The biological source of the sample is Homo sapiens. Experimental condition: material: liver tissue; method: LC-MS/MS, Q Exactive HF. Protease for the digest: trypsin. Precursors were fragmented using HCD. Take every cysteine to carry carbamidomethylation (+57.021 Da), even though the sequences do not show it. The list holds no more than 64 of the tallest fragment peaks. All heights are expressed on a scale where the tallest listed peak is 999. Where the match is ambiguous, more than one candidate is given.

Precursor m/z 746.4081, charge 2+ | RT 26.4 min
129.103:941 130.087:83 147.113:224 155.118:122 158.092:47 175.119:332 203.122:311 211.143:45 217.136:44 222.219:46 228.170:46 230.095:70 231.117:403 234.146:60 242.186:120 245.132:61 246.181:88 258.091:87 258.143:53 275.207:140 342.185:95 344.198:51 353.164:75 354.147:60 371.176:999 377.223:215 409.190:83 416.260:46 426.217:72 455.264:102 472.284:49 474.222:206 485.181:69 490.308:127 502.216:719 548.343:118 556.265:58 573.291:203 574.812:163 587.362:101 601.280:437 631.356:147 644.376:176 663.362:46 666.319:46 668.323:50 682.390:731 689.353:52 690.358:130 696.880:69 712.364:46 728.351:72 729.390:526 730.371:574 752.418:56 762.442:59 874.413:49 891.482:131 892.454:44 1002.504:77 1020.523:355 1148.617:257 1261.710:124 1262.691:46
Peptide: VMIKEEVDSSVKK
Match probability: 0.99
Modifications: none
Molecular formula: C64H114N16O22S
Precursor error: +0.1 ppm
Bonds covered: 10 of 12
Organism: Homo sapiens
Neutral mass: 1490.802 Da
Explained peaks:
147.113 → y1 +K
275.207 → y2 +K
548.343 → y5 +SSV
663.362 → y6 +D
762.442 → y7 +V
891.482 → y8 +E
1020.523 → y9 +E
1148.617 → y10 +K
574.812 → y10++
1261.710 → y11 +I
631.356 → y11++
696.880 → y12++ +M
231.117 → b2 +VM
344.198 → b3 +I
730.371 → b6 +KEE
129.103 → y1-H2O
130.087 → y1-NH3
1002.504 → y9-H2O
455.264 → b4-NH3
712.364 → b6-H2O
203.122 → a2